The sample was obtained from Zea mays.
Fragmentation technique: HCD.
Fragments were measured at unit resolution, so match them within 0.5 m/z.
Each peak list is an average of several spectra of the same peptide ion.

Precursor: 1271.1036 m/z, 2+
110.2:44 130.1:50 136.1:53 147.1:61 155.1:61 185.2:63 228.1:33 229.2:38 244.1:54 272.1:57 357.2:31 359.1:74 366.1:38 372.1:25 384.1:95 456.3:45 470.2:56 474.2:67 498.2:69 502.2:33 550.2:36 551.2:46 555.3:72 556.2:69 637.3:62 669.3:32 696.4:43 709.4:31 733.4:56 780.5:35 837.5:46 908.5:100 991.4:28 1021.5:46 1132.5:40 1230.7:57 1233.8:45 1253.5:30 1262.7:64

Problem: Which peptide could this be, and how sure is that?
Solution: M[Oxidation]VHNGIEYGDM[Oxidation]QLIAEAYDVLK
ID confidence: high, 99%

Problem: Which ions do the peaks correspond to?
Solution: Imm-H at 110.2 | Imm-Y at 136.1 | y1+ at 147.1 | b2-H2O+ at 229.2 | y3+ at 359.1 | b3-H2O+ at 366.1 | b3+ at 384.1 | a4+ at 470.2 | y4+ at 474.2 | b4+ at 498.2 | b5+ at 555.3 | y5+ at 637.3 | y7+ at 837.5 | y8+ at 908.5 | y9+ at 1021.5 | b10+ at 1132.5 | y11+ at 1262.7

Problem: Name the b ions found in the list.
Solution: b3, b4, b5 and b10.

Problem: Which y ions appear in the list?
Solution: y1, y3, y4, y5, y7, y8, y9 and y11.